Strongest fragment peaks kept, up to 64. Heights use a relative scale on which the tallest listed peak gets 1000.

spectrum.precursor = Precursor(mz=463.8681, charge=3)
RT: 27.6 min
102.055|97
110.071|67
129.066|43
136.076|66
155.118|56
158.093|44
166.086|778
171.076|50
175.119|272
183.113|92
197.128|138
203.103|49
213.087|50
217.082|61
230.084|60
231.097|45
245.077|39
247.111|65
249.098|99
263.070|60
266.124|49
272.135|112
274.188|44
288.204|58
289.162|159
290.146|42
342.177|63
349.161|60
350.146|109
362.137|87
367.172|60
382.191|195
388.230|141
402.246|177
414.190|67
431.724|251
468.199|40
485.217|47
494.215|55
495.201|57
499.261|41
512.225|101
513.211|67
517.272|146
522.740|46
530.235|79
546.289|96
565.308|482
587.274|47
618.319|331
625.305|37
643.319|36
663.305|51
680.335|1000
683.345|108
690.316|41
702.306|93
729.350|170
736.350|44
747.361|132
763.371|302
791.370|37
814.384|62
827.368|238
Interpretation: TDETEMHEELR (90%)
PTMs: none; Calculated monoisotopic mass: 1388.5878 Da; Precursor error: -3.8 ppm; Cleavages seen: 7 of 10; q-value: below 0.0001
Fragment ions: 175.119 y1; 288.204 y2; 546.289 y4; 683.345 y5; 342.177 y5^2+; 814.384 y6; 522.740 y8^2+; 587.274 y9^2+; 217.082 b2; 158.093 y1-17; 102.055 E immonium; 110.071 H immonium
Further peaks fit a co-eluting peptide: QHTYIETENVR/3 at m/z 463.90, with 266.124 b2; 274.188 y2; 367.172 b3; 388.230 y3; 517.272 y4; 530.235 b4; 618.319 y5; 643.319 b5; 747.361 y6

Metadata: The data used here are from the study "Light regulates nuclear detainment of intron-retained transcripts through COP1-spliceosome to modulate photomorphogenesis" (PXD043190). The biological source of the sample is Arabidopsis thaliana. Immunoprecipitation of tagged DCS proteins, on-bead Lys-C/trypsin digestion, StageTip cleanup; Easy-nLC 1200 with a 35 cm C18 column, 75 min gradient; Orbitrap Eclipse DDA with HCD fragmentation and ion-trap MS2. The protein sample was treated with trypsin for digestion. MS/MS fragmentation: HCD.